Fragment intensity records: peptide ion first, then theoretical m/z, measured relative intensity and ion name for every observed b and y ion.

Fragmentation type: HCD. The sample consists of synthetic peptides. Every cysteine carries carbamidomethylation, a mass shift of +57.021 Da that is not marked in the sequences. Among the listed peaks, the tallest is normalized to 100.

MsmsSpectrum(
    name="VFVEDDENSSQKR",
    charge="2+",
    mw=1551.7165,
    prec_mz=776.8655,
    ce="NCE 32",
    peaks=[(175.119, 20, "y1+"), (247.144, 100, "b2+"), (303.214, 5, "y2+"), (346.213, 13, "b3+"), (424.715, 2, "y7++"), (431.272, 4, "y3+"), (475.255, 2, "b4+"), (482.228, 4, "y8++"), (518.305, 8, "y4+"), (539.742, 7, "y9++"), (604.263, 17, "y10++"), (605.337, 13, "y5+"), (653.797, 26, "y11++"), (705.309, 1, "b6+"), (719.379, 22, "y6+"), (727.331, 15, "y12++"), (848.422, 27, "y7+"), (963.449, 29, "y8+"), (1078.476, 46, "y9+"), (1207.519, 56, "y10+"), (1306.587, 38, "y11+"), (1453.655, 2, "y12+")]
)

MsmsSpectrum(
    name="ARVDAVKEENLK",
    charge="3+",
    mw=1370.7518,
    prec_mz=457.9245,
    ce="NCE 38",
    peaks=[(147.113, 31, "y1+"), (228.146, 5, "b2+"), (260.197, 7, "y2+"), (374.240, 6, "y3+"), (435.246, 7, "b8++"), (442.241, 100, "b4+"), (499.767, 7, "b9++"), (503.282, 8, "y4+"), (513.278, 88, "b5+"), (612.346, 37, "b6+"), (632.325, 21, "y5+"), (760.420, 12, "y6+")]
)

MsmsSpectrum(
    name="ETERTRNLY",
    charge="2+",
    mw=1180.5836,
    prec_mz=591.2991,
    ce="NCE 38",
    peaks=[(182.081, 52, "y1+"), (231.098, 9, "b2+"), (295.165, 14, "y2+"), (387.199, 26, "b6++"), (411.733, 34, "y6++"), (444.220, 40, "b7++"), (500.762, 40, "b8++"), (526.778, 100, "y8++"), (565.309, 15, "y4+"), (666.357, 44, "y5+")]
)

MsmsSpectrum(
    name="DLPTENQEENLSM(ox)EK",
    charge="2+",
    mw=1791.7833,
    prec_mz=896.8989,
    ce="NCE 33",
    peaks=[(147.113, 10, "y1+"), (229.118, 8, "b2+"), (276.155, 11, "y2+"), (326.171, 2, "b3+"), (423.191, 20, "y3+"), (510.223, 48, "y4+"), (556.261, 2, "b5+"), (619.272, 4, "y10++"), (623.307, 15, "y5+"), (734.317, 2, "y12++"), (737.350, 28, "y6+"), (782.843, 100, "y13++"), (866.392, 30, "y7+"), (995.435, 31, "y8+"), (1056.448, 5, "b9+"), (1123.494, 13, "y9+"), (1237.536, 31, "y10+"), (1366.579, 15, "y11+"), (1467.627, 9, "y12+"), (1564.680, 5, "y13+")]
)